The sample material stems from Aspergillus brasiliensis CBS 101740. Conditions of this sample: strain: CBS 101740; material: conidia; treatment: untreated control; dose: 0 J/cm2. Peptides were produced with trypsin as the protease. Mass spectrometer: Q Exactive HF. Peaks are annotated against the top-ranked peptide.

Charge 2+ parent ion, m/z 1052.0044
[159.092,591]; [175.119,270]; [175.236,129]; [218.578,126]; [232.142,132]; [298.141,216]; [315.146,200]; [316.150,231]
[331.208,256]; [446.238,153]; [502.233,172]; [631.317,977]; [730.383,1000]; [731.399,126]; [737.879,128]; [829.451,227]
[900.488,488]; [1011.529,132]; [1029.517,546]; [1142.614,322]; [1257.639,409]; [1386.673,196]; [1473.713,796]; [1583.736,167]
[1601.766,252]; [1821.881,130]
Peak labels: {"175.119": "y1", "232.142": "y2", "331.208": "y3", "446.238": "y4", "631.317": "y6", "730.383": "y7", "829.451": "y8", "900.488": "y9", "1029.517": "y10", "1142.614": "y11", "1257.639": "y12", "1386.673": "y13", "1473.713": "y14", "1601.766": "y15", "316.150": "b3", "502.233": "b4", "1011.529": "y10-18", "298.141": "b3-18", "315.146": "int(WQ)", "159.092": "immonium W"}
What it could be: {"DSLWQSEDLEAVVGQDVGR": "99%"}
PTMs: none; Chemical formula: C89H139N25O34; Monoisotopic mass: 2101.9916 Da; Bond coverage: 15 of 18; Source protein: Fatty acid synthase subunit beta (ASPBRDRAFT_194025, A0A1L9UV02); Position in protein: 1045-1063; Organism: Aspergillus brasiliensis; Residues the ladder does not order: D1-L3, G14-Q15